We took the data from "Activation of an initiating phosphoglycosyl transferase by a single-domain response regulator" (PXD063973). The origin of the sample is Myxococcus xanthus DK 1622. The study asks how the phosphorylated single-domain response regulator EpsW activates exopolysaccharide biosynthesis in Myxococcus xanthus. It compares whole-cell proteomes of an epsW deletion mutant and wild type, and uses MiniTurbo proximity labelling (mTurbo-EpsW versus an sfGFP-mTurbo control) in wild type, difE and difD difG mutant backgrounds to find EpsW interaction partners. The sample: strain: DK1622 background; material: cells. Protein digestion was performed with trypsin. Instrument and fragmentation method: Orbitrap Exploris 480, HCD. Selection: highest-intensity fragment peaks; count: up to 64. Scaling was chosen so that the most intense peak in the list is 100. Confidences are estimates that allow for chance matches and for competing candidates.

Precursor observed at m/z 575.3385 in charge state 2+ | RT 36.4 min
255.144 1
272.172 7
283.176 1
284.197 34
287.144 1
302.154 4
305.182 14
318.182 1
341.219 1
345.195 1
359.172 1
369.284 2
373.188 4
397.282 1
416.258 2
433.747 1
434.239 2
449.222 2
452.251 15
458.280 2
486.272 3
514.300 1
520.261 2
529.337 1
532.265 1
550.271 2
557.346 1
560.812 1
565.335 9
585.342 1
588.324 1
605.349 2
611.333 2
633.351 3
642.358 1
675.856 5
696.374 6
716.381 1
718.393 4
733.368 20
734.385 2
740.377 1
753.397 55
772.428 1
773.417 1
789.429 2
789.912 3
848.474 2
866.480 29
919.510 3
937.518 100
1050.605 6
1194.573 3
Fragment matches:
305.182  y(3)
452.251  y(4)
565.335  y(5)
696.374  y(6)
753.397  y(7)
866.480  y(8)
433.747  y(8) 2+
937.518  y(9)
1050.605  y(10)
284.197  b(3)
397.282  b(4)
585.342  b(6)
434.239  y(4)-H2O
848.474  y(8)-H2O
919.510  y(9)-H2O
369.284  a(4)
557.346  a(6)
302.154  int. LGM
373.188  int. ALGM
449.222  int. GMLF
Proposed peptides:
- VIALGMLFTGK (99%)
Modified residues: none
Formula: C54H92N12O13S
Precursor error: -0.3 ppm
Intensity explained: 77%
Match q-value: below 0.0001
Protein match: STAS/SEC14 domain-containing protein (MXAN_7297, Q1CW13)
Position in protein: 110-120
Measured neutral mass: 1148.662 Da
Residues whose order the peaks leave open: T9-K11